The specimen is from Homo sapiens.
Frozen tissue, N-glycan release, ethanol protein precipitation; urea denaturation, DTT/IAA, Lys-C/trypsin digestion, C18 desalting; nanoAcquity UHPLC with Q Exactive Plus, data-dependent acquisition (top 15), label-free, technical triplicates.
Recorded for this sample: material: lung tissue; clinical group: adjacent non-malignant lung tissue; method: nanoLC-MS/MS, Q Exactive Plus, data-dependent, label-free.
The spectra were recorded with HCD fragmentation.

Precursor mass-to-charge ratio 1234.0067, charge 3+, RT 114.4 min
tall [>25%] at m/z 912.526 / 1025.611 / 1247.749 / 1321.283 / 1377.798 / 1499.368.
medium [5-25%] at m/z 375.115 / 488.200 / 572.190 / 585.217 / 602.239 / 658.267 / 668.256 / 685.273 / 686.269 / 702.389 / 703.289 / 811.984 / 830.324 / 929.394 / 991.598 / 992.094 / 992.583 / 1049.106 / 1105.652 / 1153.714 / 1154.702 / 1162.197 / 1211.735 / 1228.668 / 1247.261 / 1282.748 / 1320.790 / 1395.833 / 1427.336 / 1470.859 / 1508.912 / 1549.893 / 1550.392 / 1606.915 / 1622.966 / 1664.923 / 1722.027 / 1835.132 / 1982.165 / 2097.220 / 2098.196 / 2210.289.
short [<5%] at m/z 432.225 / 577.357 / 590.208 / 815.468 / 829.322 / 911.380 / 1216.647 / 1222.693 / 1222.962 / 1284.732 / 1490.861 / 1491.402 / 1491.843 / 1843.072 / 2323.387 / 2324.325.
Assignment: IDGSN[Deamidated]NTGSVNFAVILDFLVNLLEKLPIGTQQIR (almost certain, 98%)
Matched intensity: 83%
Cleavages seen: 24 of 33
Protein match: Collagen alpha-3(VI) chain (COL6A3, P12111)
Residues: 247-280
Protein's organism: Homo sapiens
Neutral mass: 3698.998 Da
Order not shown by the fragments: I1-N5, G29-R34
Labelled peaks: y6 702.389, y7 815.468, y8 912.526, y9 1025.611, y10 1153.714, y10++ 577.357, y11 1282.748, y12 1395.833, y13 1508.912, y14 1622.966, y14++ 811.984, y15 1722.027, y16 1835.132, y17 1982.165, y17++ 991.598, y18 2097.220, y18++ 1049.106, y19 2210.289, y19++ 1105.652, y20 2323.387, y20++ 1162.197, y21++ 1211.735, y22++ 1247.261, y23++ 1320.790, y24++ 1377.798, y25++ 1427.336, y26++ 1470.859, y27++ 1499.368, y28++ 1549.893, y29++ 1606.915, b5 488.200, b6 602.239, b7 703.289, y27-NH3++ 1490.861, b6-NH3 585.217, b7-H2O 685.273, b7-NH3 686.269, b9-H2O 829.322, b9-NH3 830.324, b10-NH3 929.394, int DGSN[Deamidated] 375.115, int VNFA 432.225, y17++ iso1 992.094, y23++ iso1 1321.283, y28++ iso1 1550.392